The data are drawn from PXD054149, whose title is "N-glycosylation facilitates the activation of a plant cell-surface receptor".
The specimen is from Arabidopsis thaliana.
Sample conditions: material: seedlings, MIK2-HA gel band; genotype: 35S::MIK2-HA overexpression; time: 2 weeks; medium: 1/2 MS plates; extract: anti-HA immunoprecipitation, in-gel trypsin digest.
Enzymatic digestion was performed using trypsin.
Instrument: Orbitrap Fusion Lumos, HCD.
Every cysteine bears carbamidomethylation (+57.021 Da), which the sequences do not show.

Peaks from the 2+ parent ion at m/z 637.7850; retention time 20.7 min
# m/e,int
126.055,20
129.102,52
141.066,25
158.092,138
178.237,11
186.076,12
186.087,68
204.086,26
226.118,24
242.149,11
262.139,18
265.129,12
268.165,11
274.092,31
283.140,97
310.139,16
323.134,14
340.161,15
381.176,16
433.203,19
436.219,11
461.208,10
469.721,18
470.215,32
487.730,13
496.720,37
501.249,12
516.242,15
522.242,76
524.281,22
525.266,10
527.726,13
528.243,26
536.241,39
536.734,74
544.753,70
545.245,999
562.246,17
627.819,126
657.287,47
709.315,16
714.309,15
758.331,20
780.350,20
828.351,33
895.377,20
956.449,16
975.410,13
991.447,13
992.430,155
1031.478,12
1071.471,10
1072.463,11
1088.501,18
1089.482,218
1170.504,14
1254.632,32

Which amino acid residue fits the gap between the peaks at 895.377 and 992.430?
Observed difference: 97.053. Matching residue: proline (P). Residue mass: 97.053.

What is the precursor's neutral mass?
From (m/z − 1.00728) × 2 we get 1273.555 Da.

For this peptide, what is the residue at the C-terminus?
Aspartate, i.e. D.

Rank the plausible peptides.
1. NAPPDAFEGNKD | 99%

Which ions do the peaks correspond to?
262.139 is y2, 433.203 is y4, 562.246 is y5, 709.315 is y6, 780.350 is y7, 895.377 is y8, 992.430 is y9, 496.720 is y9 2+, 1089.482 is y10, 545.245 is y10 2+, 186.087 is b2, 283.140 is b3, 975.410 is y9-NH3, 1071.471 is y10-H2O, 1072.463 is y10-NH3, 536.241 is y10-H2O 2+, 536.734 is y10-NH3 2+, 265.129 is b3-H2O, 158.092 is a2, 310.139 is int(PPD), 381.176 is int(APPD), 528.243 is int(PPDAF), 657.287 is int(PPDAFE)